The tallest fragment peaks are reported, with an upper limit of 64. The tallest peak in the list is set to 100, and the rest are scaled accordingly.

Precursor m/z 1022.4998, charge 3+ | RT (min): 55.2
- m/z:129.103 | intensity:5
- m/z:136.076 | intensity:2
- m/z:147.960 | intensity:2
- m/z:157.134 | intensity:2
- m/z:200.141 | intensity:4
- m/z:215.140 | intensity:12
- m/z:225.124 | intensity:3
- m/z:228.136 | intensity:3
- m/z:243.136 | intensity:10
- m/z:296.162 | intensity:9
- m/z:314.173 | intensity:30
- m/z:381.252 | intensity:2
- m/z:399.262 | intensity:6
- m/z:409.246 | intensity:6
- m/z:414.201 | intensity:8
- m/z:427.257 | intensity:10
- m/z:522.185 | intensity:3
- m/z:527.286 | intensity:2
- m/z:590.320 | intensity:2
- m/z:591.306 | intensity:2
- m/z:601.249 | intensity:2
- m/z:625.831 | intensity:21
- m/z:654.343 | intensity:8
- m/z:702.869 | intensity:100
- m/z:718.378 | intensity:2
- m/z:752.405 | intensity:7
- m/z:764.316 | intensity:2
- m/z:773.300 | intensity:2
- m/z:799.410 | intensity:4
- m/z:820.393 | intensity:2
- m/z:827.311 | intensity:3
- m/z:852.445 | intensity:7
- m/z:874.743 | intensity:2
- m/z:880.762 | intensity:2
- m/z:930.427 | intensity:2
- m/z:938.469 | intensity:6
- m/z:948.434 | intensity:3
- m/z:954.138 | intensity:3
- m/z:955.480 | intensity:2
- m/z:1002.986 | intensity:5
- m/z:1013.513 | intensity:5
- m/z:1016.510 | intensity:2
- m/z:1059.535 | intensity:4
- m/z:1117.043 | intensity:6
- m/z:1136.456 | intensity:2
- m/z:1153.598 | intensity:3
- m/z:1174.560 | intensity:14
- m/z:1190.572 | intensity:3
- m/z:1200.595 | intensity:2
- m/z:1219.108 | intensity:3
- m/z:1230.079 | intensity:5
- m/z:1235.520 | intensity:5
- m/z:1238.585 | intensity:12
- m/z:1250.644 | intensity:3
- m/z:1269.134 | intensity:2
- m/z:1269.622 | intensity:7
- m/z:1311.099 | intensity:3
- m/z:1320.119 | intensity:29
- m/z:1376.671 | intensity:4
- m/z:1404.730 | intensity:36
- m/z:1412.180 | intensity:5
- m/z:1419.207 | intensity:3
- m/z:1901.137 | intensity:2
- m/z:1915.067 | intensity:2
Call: EIAIYQDDLEGDAQ(deam)VPGPPTGVHASEISR (confidence 0.99)
PTMs: deamidation on Q14; Calculated mass: 3064.4625 Da; Precursor error: +4.9 ppm; Protein: Myomesin-2 (MYOM2, P54296); Protein's organism: Homo sapiens; Observed mass: 3064.478 Da
Marked peaks:
136.076 → immonium Y
215.140 → a2
225.124 → b2-H2O
243.136 → b2
296.162 → y5++
314.173 → b3
399.262 → a4
409.246 → b4-H2O
427.257 → b4
522.185 → int. YQDD
590.320 → b5
591.306 → y5
625.831 → y12++
654.343 → y13++
702.869 → y14++
718.378 → b6
752.405 → y15++
799.410 → y7
852.445 → y17++
930.427 → b8-H2O
938.469 → y19++
948.434 → b8
1002.986 → y20++
1059.535 → y21++
1117.043 → y22++
1153.598 → y11
1174.560 → y23++
1190.572 → b10
1230.079 → y24-NH3++
1238.585 → y24++
1250.644 → y12
1320.119 → y25++
1376.671 → y26++
1404.730 → y14
1412.180 → y27++

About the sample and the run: The specimen is from Homo sapiens. Proteolysis was carried out with trypsin. Fragmentation mode: HCD.